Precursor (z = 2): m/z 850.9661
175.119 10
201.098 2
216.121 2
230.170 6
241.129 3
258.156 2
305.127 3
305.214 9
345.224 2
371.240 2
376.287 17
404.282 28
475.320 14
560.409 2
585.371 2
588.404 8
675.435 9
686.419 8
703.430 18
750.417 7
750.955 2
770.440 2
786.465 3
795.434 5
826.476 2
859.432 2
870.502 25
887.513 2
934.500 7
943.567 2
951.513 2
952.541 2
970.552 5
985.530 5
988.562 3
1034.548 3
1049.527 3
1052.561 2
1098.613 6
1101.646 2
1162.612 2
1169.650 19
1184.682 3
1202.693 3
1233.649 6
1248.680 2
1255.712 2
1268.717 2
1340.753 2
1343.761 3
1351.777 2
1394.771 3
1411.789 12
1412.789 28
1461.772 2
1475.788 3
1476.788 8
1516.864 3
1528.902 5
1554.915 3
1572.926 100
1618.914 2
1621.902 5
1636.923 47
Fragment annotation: 175.12 -> y1+ | 258.16 -> y2-CH4SO+ | 305.13 -> y2-NH3+ | 305.21 -> cleaved tag | 371.24 -> y3-CH4SO+ | 376.29 -> a1+ | 404.28 -> b1+ | 475.32 -> b2+ | 560.41 -> a3+ | 585.37 -> y5-CH4SO+ | 588.40 -> b3+ | 675.44 -> a4+ | 686.42 -> y6-CH4SO+ | 703.43 -> b4+ | 750.42 -> y6+ | 786.47 -> b5-CH4SO+ | 887.51 -> b6-CH4SO+ | 934.50 -> y8-CH4SO+ | 951.51 -> b6+ | 988.56 -> b7-CH4SO+ | 1034.55 -> b7-H2O+ | 1049.53 -> y9-CH4SO+ | 1052.56 -> b7+ | 1101.65 -> b8-CH4SO+ | 1162.61 -> y10-CH4SO+ | 1202.69 -> b9-CH4SO+ | 1233.65 -> y11-CH4SO+ | 1248.68 -> b9-H2O+
Hits: {"[+304.2071]-VALDM[+15.9949]TTLTIM[+15.9949]R": "very high"}
Precursor mass error: +0.2 ppm
Explained intensity: 36%
Protein: 26S proteasome regulatory subunit 10B (Psmc6, P62334)
Location: 98-109
Organism: Mus musculus
Order not shown by the fragments: M5-T6, L8-M11

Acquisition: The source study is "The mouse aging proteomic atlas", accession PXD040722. Organism of origin: Mus musculus. Sample conditions: strain: C57BL/6J; genotype: wild type; mixed in run: ages 6, 15, 24 and 30 months. The protease here was trypsin. The mass spectrometer used for acquisition was Orbitrap Fusion Lumos.